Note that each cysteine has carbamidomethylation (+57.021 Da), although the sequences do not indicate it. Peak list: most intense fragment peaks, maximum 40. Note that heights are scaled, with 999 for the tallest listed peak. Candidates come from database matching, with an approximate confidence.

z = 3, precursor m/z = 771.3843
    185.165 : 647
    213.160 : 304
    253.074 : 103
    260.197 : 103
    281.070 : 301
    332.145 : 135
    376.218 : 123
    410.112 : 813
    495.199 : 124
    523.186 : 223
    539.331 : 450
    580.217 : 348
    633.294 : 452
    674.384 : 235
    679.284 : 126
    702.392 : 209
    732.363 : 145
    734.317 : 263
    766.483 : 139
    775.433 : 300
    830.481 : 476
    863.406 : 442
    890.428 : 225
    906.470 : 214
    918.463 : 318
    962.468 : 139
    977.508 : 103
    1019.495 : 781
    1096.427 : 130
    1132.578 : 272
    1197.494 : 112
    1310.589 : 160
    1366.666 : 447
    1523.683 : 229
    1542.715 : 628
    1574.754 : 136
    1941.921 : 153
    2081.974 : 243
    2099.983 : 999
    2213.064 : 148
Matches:
1. VLGTFGYHAPEYAMTGQLTQK, probability 50%
2. VLGTFGYHAPEYAMTGQITQK, probability 50%
Observed mass: 2311.131 Da
Interpreted peaks, taking the likeliest candidate:
| m/z | ion |
|---|---|
| 2099.983 | y19 |
| 1019.495 | b19²⁺ |
| 185.165 | a2 |
| 1366.666 | y12 |
| 213.160 | b2 |
| 775.433 | y7 |
| 2081.974 | y19-H2O |
| 674.384 | y6 |
| 906.470 | y8 |
| 1941.921 | y17 |
| 2213.064 | y20 |
| 1574.754 | y14 |
| 376.218 | y3 |
| 977.508 | y9 |

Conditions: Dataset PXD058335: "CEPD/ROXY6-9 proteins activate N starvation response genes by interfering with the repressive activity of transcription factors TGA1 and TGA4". Species: Arabidopsis thaliana. Conditions of this sample: strain: Col-0; material: root; treatment: biotin 150 µM, 1 h; extract: streptavidin pull-down of biotinylated proteins. The peptides come from proteins digested with trypsin. The instrument used was Q Exactive HF. Fragment m/z values are singly charged equivalents where a charge could be assigned, and as recorded otherwise.